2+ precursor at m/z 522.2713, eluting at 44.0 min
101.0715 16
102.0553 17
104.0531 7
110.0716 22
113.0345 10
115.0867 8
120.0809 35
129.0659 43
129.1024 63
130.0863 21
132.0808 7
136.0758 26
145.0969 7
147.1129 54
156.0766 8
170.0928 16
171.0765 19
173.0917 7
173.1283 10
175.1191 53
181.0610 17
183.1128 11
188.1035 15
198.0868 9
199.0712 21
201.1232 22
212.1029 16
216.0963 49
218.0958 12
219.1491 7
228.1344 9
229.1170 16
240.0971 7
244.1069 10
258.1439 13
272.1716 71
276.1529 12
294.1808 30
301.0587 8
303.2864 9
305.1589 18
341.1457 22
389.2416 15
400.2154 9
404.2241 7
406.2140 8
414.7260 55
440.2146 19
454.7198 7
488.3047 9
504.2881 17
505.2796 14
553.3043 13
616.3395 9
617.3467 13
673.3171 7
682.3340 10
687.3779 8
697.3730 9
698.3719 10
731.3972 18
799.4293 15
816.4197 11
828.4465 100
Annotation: 147.11 -> y1 +K; 276.15 -> y2 +E; 389.24 -> y3 +L; 488.30 -> y4 +V; 617.35 -> y5 +E; 731.40 -> y6 +N; 828.45 -> y7 +P; 414.73 -> y7(2+); 216.10 -> b2 +TN; 129.10 -> y1-18; 130.09 -> y1-17; 258.14 -> y2-18; 406.21 -> y7-17(2+); 198.09 -> b2-18; 199.07 -> b2-17; 188.10 -> a2; 341.15 -> int PNE; 440.21 -> int PNEV; 102.06 -> imm E
Peptide: TNPNEVLEK
Probability correct: 99%
Precursor error: -1.4 ppm
Protein: Gamma-adducin (ADD3, Q9UEY8)
Species: Homo sapiens
Measured neutral mass: 1042.528 Da
Order not shown by the fragments: T1-N2

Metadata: The sample was prepared from Homo sapiens. Recorded for this sample: material: brain tissue; clinical group: idiopathic Parkinson's disease. The protease used was trypsin. Precursors were fragmented using HCD; instrument: Q Exactive HF.